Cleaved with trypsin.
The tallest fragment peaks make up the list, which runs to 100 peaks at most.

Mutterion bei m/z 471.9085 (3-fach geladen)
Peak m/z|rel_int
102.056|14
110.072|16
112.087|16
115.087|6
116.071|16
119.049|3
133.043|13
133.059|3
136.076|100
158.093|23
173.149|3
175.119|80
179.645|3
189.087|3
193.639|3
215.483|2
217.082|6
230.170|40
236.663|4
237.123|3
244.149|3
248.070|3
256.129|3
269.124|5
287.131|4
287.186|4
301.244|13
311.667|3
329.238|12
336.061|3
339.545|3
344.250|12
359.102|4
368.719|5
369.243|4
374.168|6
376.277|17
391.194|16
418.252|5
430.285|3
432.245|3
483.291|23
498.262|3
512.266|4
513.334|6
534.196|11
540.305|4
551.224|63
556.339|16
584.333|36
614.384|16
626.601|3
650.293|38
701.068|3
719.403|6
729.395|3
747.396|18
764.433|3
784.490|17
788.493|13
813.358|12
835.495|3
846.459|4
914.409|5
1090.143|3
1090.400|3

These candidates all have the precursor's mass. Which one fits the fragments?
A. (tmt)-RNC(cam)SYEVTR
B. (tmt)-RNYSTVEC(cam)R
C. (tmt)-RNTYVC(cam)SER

(tmt)-RNTYVC(cam)SER, listed as C. How many b and y ions does each candidate match? 3 for A, 3 for B and 10 for C.

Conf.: very strong, 99%
Ions assigned: Imm-E = 102.06 | Imm-R-NH3 = 112.09 | Imm-C(cam) = 133.04 | Imm-Y = 136.08 | y1-NH3 = 158.09 | y1 = 175.12 | int(SE-CO) = 189.09 | b1++ = 193.64 | int(SE) = 217.08 | tag ion = 230.17 | int(C(cam)S) = 248.07 | y2-NH3 = 287.13 | y3-NH3 = 374.17 | y3 = 391.19 | b5++ = 432.25 | b2-NH3 = 483.29 | b6++ = 512.27 | y4-NH3 = 534.20 | y4 = 551.22 | b3-NH3 = 584.33 | y5 = 650.29 | b4-NH3 = 747.40 | b4 = 764.43 | y6 = 813.36 | b5-NH3 = 846.46 | y7 = 914.41